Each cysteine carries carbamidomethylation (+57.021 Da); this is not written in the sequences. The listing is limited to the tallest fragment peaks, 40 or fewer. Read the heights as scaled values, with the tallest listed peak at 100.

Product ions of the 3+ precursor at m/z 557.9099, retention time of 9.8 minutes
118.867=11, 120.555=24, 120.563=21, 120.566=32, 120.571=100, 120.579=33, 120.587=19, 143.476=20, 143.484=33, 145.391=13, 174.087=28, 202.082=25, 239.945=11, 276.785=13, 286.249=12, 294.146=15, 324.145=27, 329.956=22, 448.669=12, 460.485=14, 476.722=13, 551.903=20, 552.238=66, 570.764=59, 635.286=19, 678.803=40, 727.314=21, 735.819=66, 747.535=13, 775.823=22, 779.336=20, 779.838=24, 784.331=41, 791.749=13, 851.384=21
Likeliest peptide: NSNSESTTGEENKM(+15.99)K (99%)
Error: +1.5 ppm
Matched intensity: 46%
Cleavages seen: 8 of 14
Protein match: Condensin complex subunit capg-1 (capg-1, G5EFJ4)
Location: 390-404
Neutral mass: 1670.708 Da
Cleavage: one end was not made by the enzyme
Residues the ladder does not order: S6-T7, G9-K13, M14-K15
Fragment matches:
m/z 174.09: a2
m/z 202.08: b2
m/z 294.15: y2
m/z 476.72: y8++
m/z 551.90: p-H2O+++
m/z 552.24: p-NH3+++
m/z 570.76: y10++
m/z 635.29: y11++
m/z 678.80: y12++
m/z 727.31: y13-NH3++
m/z 735.82: y13++
m/z 779.34: y14++
m/z 779.84: y14++ M+1
m/z 851.38: y7

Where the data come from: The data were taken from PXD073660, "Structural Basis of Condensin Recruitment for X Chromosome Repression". Sample: Caenorhabditis elegans. Sample conditions: treatment: BS3 cross-linking; dose: 0.5 mM BS3; extract: in-gel trypsin digest of cross-linked bands. Digestion enzyme: trypsin. Analysis was carried out on Orbitrap Ascend.